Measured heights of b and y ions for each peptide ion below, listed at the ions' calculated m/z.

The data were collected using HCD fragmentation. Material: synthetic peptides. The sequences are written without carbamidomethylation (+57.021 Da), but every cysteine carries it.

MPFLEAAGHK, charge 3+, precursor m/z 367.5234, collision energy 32
peak 142.589 4 [y2(2+)]; peak 147.113 25 [y1]; peak 171.100 7 [y3(2+)]; peak 206.619 21 [y4(2+)]; peak 229.101 10 [b2]; peak 242.137 10 [y5(2+)]; peak 284.172 50 [y2]; peak 341.193 71 [y3]; peak 376.169 64 [b3]; peak 412.230 77 [y4]
peak 483.267 100 [y5]; peak 489.253 27 [b4]; peak 612.310 43 [y6]; peak 725.394 70 [y7]; peak 872.462 53 [y8]

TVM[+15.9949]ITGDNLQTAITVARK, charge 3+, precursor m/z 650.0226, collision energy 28
peak 147.113 1 [y1]; peak 201.123 23 [b2]; peak 303.214 2 [y2]; peak 344.229 2 [y6(2+)]; peak 348.159 29 [b3]; peak 374.251 5 [y3]; peak 379.748 2 [y7(2+)]; peak 430.272 3 [y8(2+)]; peak 461.243 5 [b4]; peak 473.319 5 [y4]
peak 494.301 3 [y9(2+)]; peak 550.843 1 [y10(2+)]; peak 574.367 20 [y5]; peak 607.864 7 [y11(2+)]; peak 619.312 1 [b6]; peak 665.378 5 [y12(2+)]; peak 687.451 13 [y6]; peak 693.889 43 [y13(2+)]; peak 734.339 1 [b7]; peak 744.412 100 [y14(2+)]
peak 758.488 11 [y7]; peak 800.954 59 [y15(2+)]; peak 848.382 4 [b8]; peak 859.536 20 [y8]; peak 874.472 93 [y16(2+)]; peak 924.006 1 [y17(2+)]; peak 961.466 3 [b9]; peak 987.595 12 [y9]; peak 1089.525 1 [b10]; peak 1100.679 2 [y10]
peak 1214.722 3 [y11]; peak 1329.749 1 [y12]; peak 1386.770 3 [y13]; peak 1487.818 2 [y14]

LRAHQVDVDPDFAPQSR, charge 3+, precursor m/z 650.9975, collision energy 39
peak 175.119 25 [y1]; peak 239.648 10 [b4(2+)]; peak 244.135 8 [y4(2+)]; peak 262.151 8 [y2]; peak 270.192 10 [b2]; peak 303.677 84 [b5(2+)]; peak 353.211 14 [b6(2+)]; peak 390.210 7 [y3]; peak 410.725 100 [b7(2+)]; peak 459.227 4 [y8(2+)]
peak 460.259 3 [b8(2+)]; peak 478.288 91 [b4]; peak 487.262 94 [y4]; peak 517.773 14 [b9(2+)]; peak 558.299 45 [y5]; peak 606.347 33 [b5]; peak 623.812 2 [b11(2+)]; peak 705.368 97 [y6]; peak 820.442 81 [b7]; peak 917.448 93 [y8]
peak 919.451 10 [y16(2+)]; peak 1032.474 7 [y9]; peak 1034.538 41 [b9]; peak 1246.617 7 [b11]

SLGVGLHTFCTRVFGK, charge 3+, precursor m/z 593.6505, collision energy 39
peak 147.113 19 [y1]; peak 201.123 56 [b2]; peak 204.134 12 [y2]; peak 258.145 39 [b3]; peak 351.203 11 [y3]; peak 450.271 6 [y4]; peak 507.763 3 [y8(2+)]; peak 536.766 3 [b10(2+)]; peak 558.287 9 [y9(2+)]; peak 606.372 6 [y5]
peak 626.816 44 [y10(2+)]; peak 683.358 5 [y11(2+)]; peak 707.420 12 [y6]; peak 711.869 19 [y12(2+)]; peak 761.403 7 [y13(2+)]; peak 789.914 36 [y14(2+)]; peak 867.451 33 [y7]; peak 1014.519 62 [y8]; peak 1072.524 6 [b10]; peak 1115.567 100 [y9]
peak 1252.625 32 [y10]; peak 1422.731 4 [y12]

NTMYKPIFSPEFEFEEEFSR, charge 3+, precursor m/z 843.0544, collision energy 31
peak 175.119 23 [y1]; peak 216.098 12 [b2]; peak 262.151 23 [y2]; peak 409.219 34 [y3]; peak 472.211 7 [y7(2+)]; peak 538.262 33 [y4]; peak 654.818 5 [b11(2+)]; peak 667.305 64 [y5]; peak 723.315 38 [y11(2+)]; peak 796.347 70 [y6]
peak 943.416 100 [y7]; peak 945.433 22 [y15(2+)]; peak 1072.458 47 [y8]; peak 1082.534 37 [b9]; peak 1219.527 44 [y9]; peak 1308.629 12 [b11]; peak 1348.569 17 [y10]; peak 1445.622 33 [y11]

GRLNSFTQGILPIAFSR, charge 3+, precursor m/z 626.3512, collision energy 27
peak 175.119 4 [y1]; peak 262.151 1 [y2]; peak 345.700 32 [y6(2+)]; peak 388.706 3 [b7(2+)]; peak 402.242 9 [y7(2+)]; peak 409.219 3 [y3]; peak 441.257 1 [b4]; peak 452.735 1 [b8(2+)]; peak 480.257 8 [y4]; peak 481.246 16 [b9(2+)]
peak 528.289 1 [b5]; peak 537.788 11 [b10(2+)]; peak 551.324 1 [y10(2+)]; peak 593.341 5 [y5]; peak 594.330 5 [b11(2+)]; peak 675.357 6 [b6]; peak 690.393 100 [y6]; peak 776.405 7 [b7]; peak 803.477 24 [y7]; peak 904.464 5 [b8]
peak 916.561 3 [y8]; peak 961.485 21 [b9]; peak 973.583 9 [y9]; peak 1074.569 19 [b10]; peak 1187.653 9 [b11]

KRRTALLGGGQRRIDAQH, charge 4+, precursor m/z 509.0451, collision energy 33
peak 156.077 100 [y1]; peak 221.156 5 [b3(2+)]; peak 271.680 2 [b4(2+)]; peak 284.135 1 [y2]; peak 307.198 3 [b5(2+)]; peak 355.172 25 [y3]; peak 363.740 2 [b6(2+)]; peak 420.282 2 [b7(2+)]; peak 432.265 3 [b12(3+)]; peak 436.569 2 [y12(3+)]
peak 448.246 2 [y7(2+)]; peak 470.199 2 [y4]; peak 484.299 5 [b13(3+)]; peak 521.994 3 [b14(3+)]; peak 560.336 93 [b15(3+)]; peak 583.659 3 [y16(3+)]; peak 584.015 13 [b16(3+)]; peak 597.808 9 [y11(2+)]; peak 626.701 50 [b17(3+)]; peak 654.350 7 [y12(2+)]
peak 746.411 7 [y14(2+)]; peak 796.934 4 [y15(2+)]

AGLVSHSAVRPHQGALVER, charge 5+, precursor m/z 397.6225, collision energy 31
peak 129.066 14 [b2]; peak 175.119 52 [y1]; peak 202.119 7 [y3(2+)]; peak 242.150 16 [b3]; peak 258.661 4 [y4(2+)]; peak 304.162 68 [y2]; peak 336.186 2 [y9(3+)]; peak 341.218 2 [b4]; peak 403.230 100 [y3]; peak 404.891 5 [b12(3+)]
peak 447.578 9 [b13(3+)]; peak 466.585 17 [b14(3+)]; peak 473.932 3 [y13(3+)]; peak 490.264 6 [b15(3+)]; peak 503.775 5 [y9(2+)]; peak 516.314 41 [y4]; peak 519.618 32 [y14(3+)]; peak 548.629 25 [y15(3+)]; peak 581.652 13 [y16(3+)]; peak 581.826 4 [y10(2+)]
peak 587.351 8 [y5]; peak 606.833 19 [b12(2+)]; peak 631.360 13 [y11(2+)]; peak 644.373 15 [y6]; peak 666.878 23 [y12(2+)]; peak 670.863 7 [b13(2+)]; peak 699.373 16 [b14(2+)]; peak 710.394 78 [y13(2+)]; peak 734.892 5 [b15(2+)]; peak 772.431 3 [y7]
peak 778.924 5 [y14(2+)]; peak 822.440 4 [y15(2+)]; peak 905.490 3 [b18(2+)]; peak 1006.543 4 [y9]

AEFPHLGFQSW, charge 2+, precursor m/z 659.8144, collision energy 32
peak 201.087 67 [b2]; peak 205.097 96 [y1]; peak 292.129 100 [y2]; peak 348.155 7 [b3]; peak 420.188 6 [y3]; peak 445.208 3 [b4]; peak 450.224 1 [b8(2+)]; peak 486.240 1 [y8(2+)]; peak 514.253 1 [b9(2+)]; peak 557.769 1 [b10(2+)]
peak 559.775 1 [y9(2+)]; peak 567.256 1 [y4]; peak 582.267 22 [b5]; peak 695.351 26 [b6]; peak 737.362 4 [y6]; peak 752.373 18 [b7]; peak 874.421 16 [y7]; peak 899.441 28 [b8]; peak 971.473 28 [y8]; peak 1027.500 35 [b9]
peak 1114.532 16 [b10]; peak 1118.542 13 [y9]; peak 1247.584 1 [y10]

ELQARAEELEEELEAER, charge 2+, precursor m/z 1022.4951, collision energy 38
peak 175.119 100 [y1]; peak 243.134 25 [b2]; peak 304.162 8 [y2]; peak 371.193 18 [b3]; peak 375.199 67 [y3]; peak 442.230 6 [b4]; peak 464.230 6 [b8(2+)]; peak 504.241 11 [y4]; peak 520.772 5 [b9(2+)]; peak 585.293 12 [b10(2+)]
peak 598.331 21 [b5]; peak 617.325 41 [y5]; peak 649.815 8 [b11(2+)]; peak 669.368 5 [b6]; peak 714.336 5 [b12(2+)]; peak 746.368 27 [y6]; peak 798.410 24 [b7]; peak 801.884 5 [y13(2+)]; peak 837.402 8 [y14(2+)]; peak 875.411 34 [y7]
peak 901.432 4 [y15(2+)]; peak 927.453 35 [b8]; peak 957.974 31 [y16(2+)]; peak 1004.453 22 [y8]; peak 1040.537 20 [b9]; peak 1117.537 32 [y9]; peak 1169.580 27 [b10]; peak 1246.580 27 [y10]; peak 1298.622 21 [b11]; peak 1375.622 17 [y11]
peak 1427.665 25 [b12]; peak 1446.659 34 [y12]; peak 1540.749 4 [b13]; peak 1669.792 7 [b14]; peak 1869.871 2 [b16]